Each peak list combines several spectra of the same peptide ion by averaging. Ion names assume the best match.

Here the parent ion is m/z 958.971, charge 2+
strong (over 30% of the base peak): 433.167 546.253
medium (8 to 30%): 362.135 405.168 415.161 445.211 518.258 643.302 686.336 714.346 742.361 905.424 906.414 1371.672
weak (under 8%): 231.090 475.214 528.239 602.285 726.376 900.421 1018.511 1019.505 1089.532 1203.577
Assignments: 231.090 = b(2)+ | 362.135 = b(3)+ | 405.168 = a(4)+ | 415.161 = b(4)-H2O+ | 433.167 = b(4)+ | 445.211 = internal-EMAI | 518.258 = a(5)+ | 528.239 = b(5)-H2O+ | 546.253 = b(5)+ | 602.285 = y(10)++ | 643.302 = b(6)+ | 686.336 = y(12)++ | 714.346 = b(7)+ | 742.361 = y(6)+ | 905.424 = y(7)+ | 906.414 = y(7)+ isotope | 1018.511 = y(8)+ | 1089.532 = y(9)+ | 1203.577 = y(10)+ | 1371.672 = y(12)+
Ranked matches:
- TEMAIPANALYC[Carbamidomethyl]GQLHK, firm
PTMs: carbamidomethylation on C12 | Formula: C83H133N23O25S2 | Monoisotopic mass: 1915.9284 Da | Cleavages seen: 10 of 16 | Residues whose order the peaks leave open: T1-E2, C12-K17

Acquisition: The specimen is from Zea mays. Tandem mass spectra were obtained by CID.